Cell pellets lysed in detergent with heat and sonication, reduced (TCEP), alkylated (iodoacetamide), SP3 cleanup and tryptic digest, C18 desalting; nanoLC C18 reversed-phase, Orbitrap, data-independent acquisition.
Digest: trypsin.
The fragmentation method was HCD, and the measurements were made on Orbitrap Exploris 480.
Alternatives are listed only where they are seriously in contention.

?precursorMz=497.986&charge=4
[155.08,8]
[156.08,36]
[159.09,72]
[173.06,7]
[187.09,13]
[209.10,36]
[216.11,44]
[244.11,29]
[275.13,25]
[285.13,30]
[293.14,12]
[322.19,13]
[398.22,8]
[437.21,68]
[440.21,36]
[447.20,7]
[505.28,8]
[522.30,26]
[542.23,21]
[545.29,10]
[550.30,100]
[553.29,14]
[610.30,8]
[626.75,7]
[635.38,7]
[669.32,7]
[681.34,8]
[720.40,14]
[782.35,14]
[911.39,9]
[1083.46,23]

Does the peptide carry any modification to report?
No, none.

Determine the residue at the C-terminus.
Histidine, i.e. H.

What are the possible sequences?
{"AHLDLLGWGDENDIFHH": 0.99}

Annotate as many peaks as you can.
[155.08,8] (unassigned)
[156.08,36] (y1)
[159.09,72] (immonium W)
[173.06,7] (int(GD))
[187.09,13] (unassigned)
[209.10,36] (b2)
[216.11,44] (int(GW-CO))
[244.11,29] (int(GW))
[275.13,25] (y2-H2O)
[285.13,30] (int(FH))
[293.14,12] (y2)
[322.19,13] (b3)
[398.22,8] (int(IFH))
[437.21,68] (b4)
[440.21,36] (y3)
[447.20,7] (y7-H2O++)
[505.28,8] (unassigned)
[522.30,26] (a5)
[542.23,21] (y9++)
[545.29,10] (unassigned)
[550.30,100] (b5)
[553.29,14] (y4)
[610.30,8] (unassigned)
[626.75,7] (y10-NH3++)
[635.38,7] (unassigned)
[669.32,7] (unassigned)
[681.34,8] (unassigned)
[720.40,14] (b7)
[782.35,14] (y6)
[911.39,9] (y7)
[1083.46,23] (y9)

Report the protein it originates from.
3'-5' exonuclease (Pden_2609, A1B5A2), residues 188 to 204.

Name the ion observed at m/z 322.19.
Identity of m/z 322.19: b3 - the first 3 residues (AHL), charge 1+.